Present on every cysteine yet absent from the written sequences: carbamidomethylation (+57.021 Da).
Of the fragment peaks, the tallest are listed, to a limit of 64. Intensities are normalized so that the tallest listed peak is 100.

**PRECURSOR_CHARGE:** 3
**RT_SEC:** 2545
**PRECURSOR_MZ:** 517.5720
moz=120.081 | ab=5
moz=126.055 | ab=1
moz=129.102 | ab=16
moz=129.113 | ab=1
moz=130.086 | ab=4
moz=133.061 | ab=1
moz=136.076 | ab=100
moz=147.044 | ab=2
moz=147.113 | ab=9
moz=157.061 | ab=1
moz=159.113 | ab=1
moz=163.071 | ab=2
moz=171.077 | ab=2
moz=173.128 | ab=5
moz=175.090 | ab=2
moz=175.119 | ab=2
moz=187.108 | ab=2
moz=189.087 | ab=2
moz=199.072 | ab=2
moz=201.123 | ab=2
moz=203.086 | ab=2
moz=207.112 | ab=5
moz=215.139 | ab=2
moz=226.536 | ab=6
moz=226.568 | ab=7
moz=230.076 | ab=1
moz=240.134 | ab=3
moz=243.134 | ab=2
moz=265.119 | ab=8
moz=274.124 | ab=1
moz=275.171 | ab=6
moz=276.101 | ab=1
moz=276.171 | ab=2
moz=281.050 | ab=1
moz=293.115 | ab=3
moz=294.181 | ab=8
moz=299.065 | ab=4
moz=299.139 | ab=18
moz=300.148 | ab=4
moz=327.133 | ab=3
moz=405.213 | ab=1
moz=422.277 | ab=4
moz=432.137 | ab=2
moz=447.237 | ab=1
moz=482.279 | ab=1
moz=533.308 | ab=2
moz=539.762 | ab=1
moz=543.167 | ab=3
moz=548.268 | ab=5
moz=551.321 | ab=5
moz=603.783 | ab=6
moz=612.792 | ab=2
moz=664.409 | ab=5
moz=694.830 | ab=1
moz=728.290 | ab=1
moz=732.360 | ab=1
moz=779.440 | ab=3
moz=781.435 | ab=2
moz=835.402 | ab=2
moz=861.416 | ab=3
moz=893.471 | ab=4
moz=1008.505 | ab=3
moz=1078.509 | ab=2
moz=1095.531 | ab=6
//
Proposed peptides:
  YYESDNDLEKFK: secure, 99%
PTMs: none; Elemental formula: C70H99N15O25; Theoretical neutral mass: 1549.6937 Da; Intensity explained: 74%; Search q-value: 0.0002
Peak annotations: 120.081 [immonium F]; 129.102 [y1-H2O]; 130.086 [y1-NH3]; 136.076 [immonium Y]; 147.113 [y1]; 215.139 [int(LE-CO)]; 230.076 [int(DN)]; 243.134 [int(LE)]; 265.119 [int(YE-CO)]; 276.171 [y2-H2O]; 293.115 [int(YE)]; 294.181 [y2]; 299.139 [a2]; 327.133 [b2]; 405.213 [int(EKF)]; 422.277 [y3]; 432.137 [int(SDND)]; 447.237 [y7 2+]; 533.308 [y4-H2O]; 539.762 [y9-NH3 2+]; 548.268 [y9 2+]; 551.321 [y4]; 603.783 [y10-H2O 2+]; 612.792 [y10 2+]; 664.409 [y5]; 779.440 [y6]; 893.471 [y7]; 1008.505 [y8]; 1078.509 [y9-NH3]; 1095.531 [y9]

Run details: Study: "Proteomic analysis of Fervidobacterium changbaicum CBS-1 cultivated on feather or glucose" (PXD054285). Species sampled: Fervidobacterium changbaicum. Conditions of this sample: strain: CBS-1; genome: CP026721. Enzymatic digestion was performed using trypsin. Instrument for these spectra: Orbitrap Exploris 480.